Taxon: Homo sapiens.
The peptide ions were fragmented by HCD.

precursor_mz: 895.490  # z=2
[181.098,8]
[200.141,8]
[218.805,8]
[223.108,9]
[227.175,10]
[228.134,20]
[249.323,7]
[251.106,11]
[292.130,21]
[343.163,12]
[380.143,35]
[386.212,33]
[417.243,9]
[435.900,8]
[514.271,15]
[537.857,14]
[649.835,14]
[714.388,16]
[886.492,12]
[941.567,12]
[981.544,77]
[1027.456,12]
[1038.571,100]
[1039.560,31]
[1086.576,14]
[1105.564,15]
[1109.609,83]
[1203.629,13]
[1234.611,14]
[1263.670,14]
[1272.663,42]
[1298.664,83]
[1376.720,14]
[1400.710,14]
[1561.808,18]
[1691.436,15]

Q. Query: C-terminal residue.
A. Residue: arginine (R).

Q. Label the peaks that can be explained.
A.
ion	m/z
b2	227.175
YQ internal	292.130
y4	386.212
y6	514.271
y8	714.388
y11	981.544
y12	1038.571
y13	1109.609
y14	1272.663
y15	1400.710

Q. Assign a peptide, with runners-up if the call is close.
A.
* ILYQYAGPGLSLGAPGGR, near certain, 99%

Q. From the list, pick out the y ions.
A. y4, y6, y8, y11, y12, y13, y14 and y15.

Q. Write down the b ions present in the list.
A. b2.

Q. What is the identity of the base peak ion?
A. What appears at m/z 1038.571 is y12, namely the last 12 residues (GPGLSLGAPGGR), charge 1+.

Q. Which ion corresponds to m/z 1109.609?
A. m/z 1109.609 represents y13, namely the last 13 residues (AGPGLSLGAPGGR), charge 1+.